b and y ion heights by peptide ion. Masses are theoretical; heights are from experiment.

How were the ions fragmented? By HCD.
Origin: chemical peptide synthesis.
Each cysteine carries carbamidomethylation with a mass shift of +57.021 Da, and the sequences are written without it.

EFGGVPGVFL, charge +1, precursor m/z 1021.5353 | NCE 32
m/z 277.118; intensity 2; ann b2 / m/z 279.170; intensity 14; ann y2 / m/z 334.140; intensity 1; ann b3 / m/z 378.239; intensity 2; ann y3 / m/z 391.161; intensity 9; ann b4
m/z 435.260; intensity 1; ann y4 / m/z 490.230; intensity 7; ann b5 / m/z 532.313; intensity 100; ann y5 / m/z 587.282; intensity 1; ann b6 / m/z 631.381; intensity 1; ann y6
m/z 644.304; intensity 6; ann b7 / m/z 743.372; intensity 5; ann b8 / m/z 890.441; intensity 1; ann b9

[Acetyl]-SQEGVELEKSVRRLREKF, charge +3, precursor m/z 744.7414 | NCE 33
m/z 258.108; intensity 26; ann b2 / m/z 387.151; intensity 18; ann b3 / m/z 444.173; intensity 22; ann b4 / m/z 543.241; intensity 4; ann b5 / m/z 595.859; intensity 5; ann y9²⁺
m/z 659.907; intensity 25; ann y10²⁺ / m/z 692.409; intensity 9; ann y5 / m/z 724.428; intensity 10; ann y11²⁺ / m/z 780.970; intensity 27; ann y12²⁺ / m/z 845.492; intensity 50; ann y13²⁺
m/z 895.026; intensity 19; ann y14²⁺ / m/z 905.500; intensity 11; ann b15²⁺ / m/z 923.536; intensity 100; ann y15²⁺ / m/z 988.058; intensity 59; ann y16²⁺ / m/z 1052.087; intensity 4; ann y17²⁺

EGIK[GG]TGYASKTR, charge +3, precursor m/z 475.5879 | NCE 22
m/z 175.119; intensity 2; ann y1 / m/z 187.071; intensity 9; ann b2 / m/z 202.634; intensity 2; ann y3²⁺ / m/z 246.150; intensity 13; ann y4²⁺ / m/z 276.167; intensity 7; ann y2
m/z 281.669; intensity 17; ann y5²⁺ / m/z 300.155; intensity 2; ann b3 / m/z 363.201; intensity 9; ann y6²⁺ / m/z 391.711; intensity 36; ann y7²⁺ / m/z 404.262; intensity 8; ann y3
m/z 442.235; intensity 100; ann y8²⁺ / m/z 491.294; intensity 41; ann y4 / m/z 542.293; intensity 4; ann b4 / m/z 562.331; intensity 36; ann y5 / m/z 563.304; intensity 96; ann y9²⁺
m/z 619.846; intensity 25; ann y10²⁺ / m/z 648.357; intensity 19; ann y11²⁺ / m/z 700.362; intensity 3; ann b6 / m/z 725.394; intensity 7; ann y6 / m/z 782.416; intensity 9; ann y7
m/z 863.426; intensity 3; ann b7 / m/z 883.463; intensity 3; ann y8

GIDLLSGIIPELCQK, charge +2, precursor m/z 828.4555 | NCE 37
m/z 147.113; intensity 2; ann y1 / m/z 171.113; intensity 21; ann b2 / m/z 275.171; intensity 5; ann y2 / m/z 286.140; intensity 73; ann b3 / m/z 399.224; intensity 24; ann b4
m/z 435.202; intensity 31; ann y3 / m/z 512.308; intensity 2; ann b5 / m/z 548.286; intensity 25; ann y4 / m/z 599.340; intensity 2; ann b6 / m/z 656.361; intensity 5; ann b7
m/z 677.329; intensity 5; ann y5 / m/z 769.445; intensity 2; ann b8 / m/z 774.381; intensity 100; ann y6 / m/z 887.466; intensity 18; ann y7 / m/z 1000.550; intensity 2; ann y8
m/z 1057.571; intensity 7; ann y9 / m/z 1144.603; intensity 14; ann y10 / m/z 1257.687; intensity 3; ann y11

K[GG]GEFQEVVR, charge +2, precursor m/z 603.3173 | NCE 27
m/z 175.119; intensity 43; ann y1 / m/z 274.187; intensity 37; ann y2 / m/z 300.167; intensity 32; ann b2 / m/z 373.256; intensity 27; ann y3 / m/z 429.209; intensity 47; ann b3
m/z 502.298; intensity 41; ann y4 / m/z 576.278; intensity 22; ann b4 / m/z 630.357; intensity 49; ann y5 / m/z 704.336; intensity 18; ann b5 / m/z 777.425; intensity 94; ann y6
m/z 833.379; intensity 16; ann b6 / m/z 906.468; intensity 80; ann y7 / m/z 932.447; intensity 24; ann b7 / m/z 963.489; intensity 100; ann y8 / m/z 1031.516; intensity 28; ann b8

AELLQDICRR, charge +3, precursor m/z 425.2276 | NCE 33
m/z 175.119; intensity 10; ann y1 / m/z 201.087; intensity 26; ann b2 / m/z 302.671; intensity 34; ann y4²⁺ / m/z 314.171; intensity 2; ann b3 / m/z 360.185; intensity 6; ann y5²⁺
m/z 424.214; intensity 23; ann y6²⁺ / m/z 480.756; intensity 51; ann y7²⁺ / m/z 491.251; intensity 2; ann y3 / m/z 537.298; intensity 100; ann y8²⁺ / m/z 601.819; intensity 23; ann y9²⁺
m/z 604.335; intensity 3; ann y4 / m/z 719.362; intensity 2; ann y5

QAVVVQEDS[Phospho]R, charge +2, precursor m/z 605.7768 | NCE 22
m/z 175.119; intensity 10; ann y1 / m/z 200.103; intensity 35; ann b2 / m/z 299.171; intensity 45; ann b3 / m/z 398.240; intensity 28; ann b4 / m/z 407.161; intensity 9; ann y6²⁺
m/z 456.695; intensity 12; ann y7²⁺ / m/z 497.308; intensity 12; ann b5 / m/z 506.229; intensity 10; ann y8²⁺ / m/z 586.187; intensity 26; ann y4 / m/z 714.245; intensity 37; ann y5
m/z 813.314; intensity 100; ann y6 / m/z 912.382; intensity 69; ann y7 / m/z 1011.451; intensity 46; ann y8 / m/z 1082.488; intensity 10; ann y9

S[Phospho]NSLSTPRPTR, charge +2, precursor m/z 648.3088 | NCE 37
m/z 175.119; intensity 40; ann y1 / m/z 313.690; intensity 17; ann y5²⁺ / m/z 364.214; intensity 8; ann y6²⁺ / m/z 373.219; intensity 21; ann y3 / m/z 407.730; intensity 20; ann y7²⁺
m/z 464.272; intensity 12; ann y8²⁺ / m/z 507.788; intensity 24; ann y9²⁺ / m/z 564.810; intensity 100; ann y10²⁺ / m/z 626.373; intensity 10; ann y5 / m/z 727.421; intensity 5; ann y6
m/z 814.453; intensity 11; ann y7

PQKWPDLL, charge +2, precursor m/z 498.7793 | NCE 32
m/z 132.102; intensity 44; ann y1 / m/z 226.119; intensity 40; ann b2 / m/z 245.186; intensity 28; ann y2 / m/z 354.214; intensity 20; ann b3 / m/z 376.690; intensity 100; ann b6²⁺
m/z 433.232; intensity 32; ann b7²⁺ / m/z 457.266; intensity 44; ann y4 / m/z 540.293; intensity 52; ann b4 / m/z 643.345; intensity 12; ann y5 / m/z 752.373; intensity 24; ann b6
m/z 771.440; intensity 28; ann y6 / m/z 865.457; intensity 24; ann b7 / m/z 899.499; intensity 16; ann y7

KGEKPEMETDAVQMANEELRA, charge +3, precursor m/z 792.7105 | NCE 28
m/z 246.156; intensity 12; ann y2 / m/z 315.166; intensity 10; ann b3 / m/z 359.240; intensity 13; ann y3 / m/z 443.261; intensity 23; ann b4 / m/z 467.227; intensity 6; ann y8²⁺
m/z 488.283; intensity 21; ann y4 / m/z 515.747; intensity 8; ann b9²⁺ / m/z 531.256; intensity 8; ann y9²⁺ / m/z 573.261; intensity 43; ann b10²⁺ / m/z 608.779; intensity 82; ann b11²⁺
m/z 617.325; intensity 19; ann y5 / m/z 658.314; intensity 49; ann b12²⁺ / m/z 669.357; intensity 8; ann b6 / m/z 722.343; intensity 52; ann b13²⁺ / m/z 731.368; intensity 53; ann y6
m/z 787.863; intensity 18; ann b14²⁺ / m/z 800.397; intensity 7; ann b7 / m/z 802.405; intensity 100; ann y7 / m/z 823.382; intensity 7; ann b15²⁺ / m/z 929.440; intensity 14; ann b8
m/z 933.446; intensity 88; ann y8 / m/z 1061.504; intensity 82; ann y9 / m/z 1145.514; intensity 6; ann b10 / m/z 1160.573; intensity 10; ann y10 / m/z 1216.551; intensity 20; ann b11
m/z 1315.620; intensity 15; ann b12

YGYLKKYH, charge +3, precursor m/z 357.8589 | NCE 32
m/z 156.077; intensity 100; ann y1 / m/z 221.092; intensity 25; ann b2 / m/z 288.169; intensity 4; ann y4²⁺ / m/z 319.140; intensity 52; ann y2 / m/z 344.711; intensity 20; ann y5²⁺
m/z 426.242; intensity 7; ann y6²⁺ / m/z 447.235; intensity 36; ann y3 / m/z 454.753; intensity 22; ann y7²⁺ / m/z 575.330; intensity 44; ann y4 / m/z 688.414; intensity 22; ann y5
m/z 753.429; intensity 4; ann b6

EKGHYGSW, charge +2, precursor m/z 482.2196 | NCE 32
m/z 205.097; intensity 100; ann y1 / m/z 292.129; intensity 44; ann y2 / m/z 349.151; intensity 7; ann y3 / m/z 353.651; intensity 4; ann y6²⁺ / m/z 380.175; intensity 4; ann b7²⁺
m/z 417.698; intensity 5; ann y7²⁺ / m/z 452.225; intensity 15; ann b4 / m/z 512.214; intensity 7; ann y4 / m/z 615.289; intensity 9; ann b5 / m/z 649.273; intensity 4; ann y5
m/z 706.294; intensity 25; ann y6 / m/z 759.342; intensity 24; ann b7 / m/z 834.389; intensity 7; ann y7